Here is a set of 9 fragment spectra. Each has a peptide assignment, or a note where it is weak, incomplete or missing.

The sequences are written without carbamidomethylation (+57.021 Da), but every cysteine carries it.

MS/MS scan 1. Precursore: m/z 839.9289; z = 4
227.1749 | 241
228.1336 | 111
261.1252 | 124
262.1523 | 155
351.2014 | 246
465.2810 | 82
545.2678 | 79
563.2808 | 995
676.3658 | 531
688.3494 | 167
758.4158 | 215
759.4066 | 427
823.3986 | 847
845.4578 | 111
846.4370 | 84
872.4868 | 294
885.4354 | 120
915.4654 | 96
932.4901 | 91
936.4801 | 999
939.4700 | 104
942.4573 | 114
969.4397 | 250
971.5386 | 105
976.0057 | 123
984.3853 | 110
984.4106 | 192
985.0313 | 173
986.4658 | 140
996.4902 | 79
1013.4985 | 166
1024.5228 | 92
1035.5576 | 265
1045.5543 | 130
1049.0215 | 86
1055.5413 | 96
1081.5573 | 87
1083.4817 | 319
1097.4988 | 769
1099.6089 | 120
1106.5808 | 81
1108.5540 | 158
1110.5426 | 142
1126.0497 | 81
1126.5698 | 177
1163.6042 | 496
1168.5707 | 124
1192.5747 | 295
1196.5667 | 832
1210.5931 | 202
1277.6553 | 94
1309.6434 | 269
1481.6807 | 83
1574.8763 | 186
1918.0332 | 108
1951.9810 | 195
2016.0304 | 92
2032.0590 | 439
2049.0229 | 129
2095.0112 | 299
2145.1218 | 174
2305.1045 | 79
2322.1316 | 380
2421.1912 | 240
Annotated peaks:
- y3 +GFK, 351.2014
- y5 +PD, 563.2808
- y6 +L, 676.3658
- y7 +M[Oxidation], 823.3986
- y8 +L, 936.4801
- y9 +V, 1035.5576
- y10 +A, 1106.5808
- y11 +G, 1163.6042
- y21++, 1024.5228
- b8, 969.4397
- b9 +Q, 1097.4988
- b10 +V, 1196.5667
- b11 +L, 1309.6434
- b13 +GD, 1481.6807
- b20, 2095.0112
- b22++ +VG, 1126.0497
- b23 +A, 2322.1316
- b24 +V, 2421.1912
- y5-H2O, 545.2678
- y8-CH4SO, 872.4868
- y11-CH4SO, 1099.6089
- b23-NH3, 2305.1045
- a10, 1168.5707
- int. QV, 228.1336
- int. LM[Oxidation], 261.1252
Best hit: IPYDHSQQQVLGDGSKGGLNVGAVLM[Oxidation]LPDGFK, probability 0.90

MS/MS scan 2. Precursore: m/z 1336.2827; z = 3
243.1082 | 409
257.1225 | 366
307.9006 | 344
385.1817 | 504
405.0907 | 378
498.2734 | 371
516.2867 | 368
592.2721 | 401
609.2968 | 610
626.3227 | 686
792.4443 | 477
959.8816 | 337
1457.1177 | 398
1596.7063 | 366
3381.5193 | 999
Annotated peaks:
- y4, 516.2867
- y6 +LY, 792.4443
- y32, 3381.5193
- b5, 498.2734
- b6 +Q, 626.3227
- b6-NH3, 609.2968
- int. NQ, 243.1082
- int. QQ, 257.1225
- int. AANQ, 385.1817
Best hit: IAANQQPTPSSSTNTSGTSEHQSVGNM[Oxidation]SLNGDLYNQVR, probability 0.60; else other, probability 0.40

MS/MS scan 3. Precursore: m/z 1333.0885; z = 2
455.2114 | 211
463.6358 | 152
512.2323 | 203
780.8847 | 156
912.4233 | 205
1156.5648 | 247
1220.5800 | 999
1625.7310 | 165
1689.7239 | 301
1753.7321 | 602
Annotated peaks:
- y10, 1220.5800
- y14, 1753.7321
- b9, 912.4233
- int. PLED, 455.2114
Best hit: SIEAGPLEDPM[Oxidation]CEPPEEVFEM[Oxidation]VK, probability 0.60; else other, probability 0.40

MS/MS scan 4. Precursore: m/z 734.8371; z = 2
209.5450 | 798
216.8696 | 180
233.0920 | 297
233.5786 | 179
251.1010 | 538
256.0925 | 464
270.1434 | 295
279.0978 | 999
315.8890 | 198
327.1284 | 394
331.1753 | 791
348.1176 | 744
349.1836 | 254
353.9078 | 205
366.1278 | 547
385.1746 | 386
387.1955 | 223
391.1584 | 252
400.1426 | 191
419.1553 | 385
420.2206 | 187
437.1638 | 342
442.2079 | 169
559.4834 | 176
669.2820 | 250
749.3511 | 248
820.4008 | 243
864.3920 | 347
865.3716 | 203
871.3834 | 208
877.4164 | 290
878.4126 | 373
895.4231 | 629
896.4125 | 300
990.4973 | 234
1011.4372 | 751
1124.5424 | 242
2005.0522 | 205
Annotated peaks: no assignments
Best hit: not identified

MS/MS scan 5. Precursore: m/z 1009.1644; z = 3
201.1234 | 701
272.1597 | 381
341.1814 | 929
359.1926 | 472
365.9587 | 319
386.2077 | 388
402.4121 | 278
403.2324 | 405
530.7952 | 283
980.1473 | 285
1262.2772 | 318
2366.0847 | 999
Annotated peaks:
- y3 +VER, 403.2324
- y27+++, 980.1473
- b2 +SL, 201.1234
- b3 +A, 272.1597
- b4 +S, 359.1926
- y3-NH3, 386.2077
- b4-H2O, 341.1814
Best hit: SLASISTPDSSTIM[Oxidation]IQPFDRGSLSDVER, probability 0.60; else other, probability 0.40

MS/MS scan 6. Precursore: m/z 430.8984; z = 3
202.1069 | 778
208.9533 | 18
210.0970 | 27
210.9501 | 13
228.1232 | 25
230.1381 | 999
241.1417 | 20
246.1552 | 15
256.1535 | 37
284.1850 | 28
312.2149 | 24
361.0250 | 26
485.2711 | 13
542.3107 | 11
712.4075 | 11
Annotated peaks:
- y4++, 246.1552
- b4, 485.2711
Best hit: EKVQEWSRTK, probability 0.60; else other, probability 0.40

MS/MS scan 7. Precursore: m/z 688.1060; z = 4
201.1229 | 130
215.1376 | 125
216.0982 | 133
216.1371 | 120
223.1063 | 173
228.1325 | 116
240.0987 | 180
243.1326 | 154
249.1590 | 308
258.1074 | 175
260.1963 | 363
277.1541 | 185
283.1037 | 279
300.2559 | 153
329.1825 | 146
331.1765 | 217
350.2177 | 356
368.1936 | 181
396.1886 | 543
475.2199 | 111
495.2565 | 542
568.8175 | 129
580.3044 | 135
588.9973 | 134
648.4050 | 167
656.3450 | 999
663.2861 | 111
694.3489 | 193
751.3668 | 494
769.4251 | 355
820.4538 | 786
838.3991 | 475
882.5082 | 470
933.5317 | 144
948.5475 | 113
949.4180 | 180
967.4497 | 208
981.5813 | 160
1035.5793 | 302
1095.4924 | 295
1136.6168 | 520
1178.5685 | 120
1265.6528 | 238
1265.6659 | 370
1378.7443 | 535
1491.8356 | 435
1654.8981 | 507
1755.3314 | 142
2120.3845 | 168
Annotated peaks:
- y2 +LK, 260.1963
- y5 +QFL, 648.4050
- y7 +GD, 820.4538
- y8 +K, 948.5475
- y9 +S, 1035.5793
- y10 +T, 1136.6168
- y10++, 568.8175
- y11 +E, 1265.6659
- y12 +I, 1378.7443
- y13 +I, 1491.8356
- y14 +Y, 1654.8981
- b3 +VLH, 350.2177
- b5 +ET, 580.3044
- b7 +GG, 694.3489
- b8 +G, 751.3668
- b9 +S, 838.3991
- b10 +E, 967.4497
- b11 +Q, 1095.4924
- b10-H2O++, 475.2199
- int. IE-CO, 215.1376
- int. TGG, 216.0982
- int. EQ-H2O, 240.0987
- int. IE, 243.1326
- int. YI-CO, 249.1590
- int. EQ, 258.1074
- int. YI, 277.1541
Best hit: VLHETGGGSEQYIIETSKGDQFLLK, probability 0.99

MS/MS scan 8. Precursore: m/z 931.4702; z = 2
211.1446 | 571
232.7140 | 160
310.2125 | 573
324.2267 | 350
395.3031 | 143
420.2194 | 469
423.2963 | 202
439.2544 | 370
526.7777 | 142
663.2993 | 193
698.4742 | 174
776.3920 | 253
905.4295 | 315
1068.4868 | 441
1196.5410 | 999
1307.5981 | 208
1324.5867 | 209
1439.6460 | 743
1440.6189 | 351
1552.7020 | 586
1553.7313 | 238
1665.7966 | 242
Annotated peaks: no assignments
Best hit: none found

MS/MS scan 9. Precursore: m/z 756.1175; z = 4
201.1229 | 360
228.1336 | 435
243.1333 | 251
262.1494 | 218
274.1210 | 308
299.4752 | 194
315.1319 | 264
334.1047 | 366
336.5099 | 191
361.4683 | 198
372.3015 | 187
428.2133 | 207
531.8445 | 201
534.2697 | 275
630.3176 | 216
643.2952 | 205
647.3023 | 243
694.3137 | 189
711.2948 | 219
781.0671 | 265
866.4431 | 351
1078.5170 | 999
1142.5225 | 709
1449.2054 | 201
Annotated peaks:
- y2 +SR, 262.1494
- y6, 694.3137
- y10, 1142.5225
- b6, 711.2948
- y6-CH4SO, 630.3176
- y8-CH4SO, 866.4431
- b6-CH4SO, 647.3023
Best hit: YTM[Oxidation]DALVQLCLEANLKPDHVVGM[Oxidation]ESR, probability 0.60; else other, probability 0.40

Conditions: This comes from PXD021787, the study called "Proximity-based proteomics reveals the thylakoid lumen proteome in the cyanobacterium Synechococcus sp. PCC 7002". Species listed for the study: Synechococcus sp. and Picosynechococcus sp. PCC 7002. Proteolysis: trypsin. The mass spectrometer was Q Exactive HF-X. Peaks come from MaxQuant's processed lists, in which most multiply charged fragments are given as 1+.